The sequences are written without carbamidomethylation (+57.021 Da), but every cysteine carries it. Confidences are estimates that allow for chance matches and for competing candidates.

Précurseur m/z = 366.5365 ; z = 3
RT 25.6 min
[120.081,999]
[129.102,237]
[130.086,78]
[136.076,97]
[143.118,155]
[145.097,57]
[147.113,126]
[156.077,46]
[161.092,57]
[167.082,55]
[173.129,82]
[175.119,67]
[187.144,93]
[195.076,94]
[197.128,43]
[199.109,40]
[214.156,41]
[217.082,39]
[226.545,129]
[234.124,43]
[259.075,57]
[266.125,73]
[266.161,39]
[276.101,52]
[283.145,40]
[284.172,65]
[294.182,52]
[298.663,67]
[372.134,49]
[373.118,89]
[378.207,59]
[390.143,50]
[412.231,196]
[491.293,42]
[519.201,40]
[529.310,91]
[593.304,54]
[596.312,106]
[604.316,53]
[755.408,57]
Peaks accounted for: 129.102 [y1-H2O] | 130.086 [y1-NH3] | 147.113 [y1] | 161.092 [a2] | 298.663 [y6++] | 596.312 [y6]
Best hit: STISLPHGTGK [60%]
Neutral mass: 1096.588 Da

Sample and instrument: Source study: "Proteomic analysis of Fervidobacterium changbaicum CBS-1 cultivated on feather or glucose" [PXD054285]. The sample was obtained from Fervidobacterium changbaicum. Experimental condition: strain: CBS-1; genome: CP026721. Peptides were produced with trypsin as the protease. Which instrument? Orbitrap Exploris 480.